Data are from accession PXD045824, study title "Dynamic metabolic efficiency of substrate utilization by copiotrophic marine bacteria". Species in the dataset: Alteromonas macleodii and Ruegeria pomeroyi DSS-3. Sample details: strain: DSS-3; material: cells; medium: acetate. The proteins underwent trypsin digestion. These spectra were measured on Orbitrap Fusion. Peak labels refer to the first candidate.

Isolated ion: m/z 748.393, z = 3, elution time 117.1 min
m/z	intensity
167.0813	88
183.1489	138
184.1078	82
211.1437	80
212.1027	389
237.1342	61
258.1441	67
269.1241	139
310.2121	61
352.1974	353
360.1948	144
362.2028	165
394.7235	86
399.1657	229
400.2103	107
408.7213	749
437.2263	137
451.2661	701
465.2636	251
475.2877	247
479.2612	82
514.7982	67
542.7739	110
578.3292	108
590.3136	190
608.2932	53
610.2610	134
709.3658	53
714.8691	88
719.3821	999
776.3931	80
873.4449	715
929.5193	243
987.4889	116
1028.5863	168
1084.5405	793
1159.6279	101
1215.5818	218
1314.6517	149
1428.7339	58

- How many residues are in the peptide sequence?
  The peptide has 21 residues.

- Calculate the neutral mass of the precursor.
  Evaluating 3 × (m/z − 1.00728) gives 2242.157 Da.

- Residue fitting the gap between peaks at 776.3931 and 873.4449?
  A gap of 97.0518 fits proline (P), residue mass 97.0528.

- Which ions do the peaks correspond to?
  719.38  b7
1084.54  y10
408.72  b8^2+
873.44  y8
451.27  b4
212.10  internal-NP
352.20  b3
465.26  b9^2+
475.29  y5
929.52  b9
399.17  internal-PWD
1215.58  y11
590.31  y6
1028.59  b10
362.20  y4
1314.65  y12
360.19  b7^2+
269.12  internal-PGN
183.15  internal-PL-CO
437.23  y8^2+
610.26  internal-PNPWD
987.49  y9
542.77  y10^2+
578.33  internal-PGNPLV
400.21  b8-NH3^2+
1159.63  b11
479.26  internal-PGNPL
184.11  internal-NP-CO
776.39  y7
211.14  internal-PL
258.14  internal-IGS
514.80  b10^2+
310.21  internal-PLV
237.13  internal-HV
608.29  y11^2+

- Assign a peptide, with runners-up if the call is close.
  TLHVPGNPLVMPNPWDIGSAK
Assignment confidence: confident

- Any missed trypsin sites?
  Count: 0.

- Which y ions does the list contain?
  y4, y5, y6, y7, y8, y9, y10, y11 and y12.

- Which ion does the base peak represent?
  m/z 719.3821: b7, the first 7 residues (TLHVPGN), charge 1+.

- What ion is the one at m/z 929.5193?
  The ion b9 gives the peak at m/z 929.5193; it corresponds to the first 9 residues (TLHVPGNPL), charge 1+.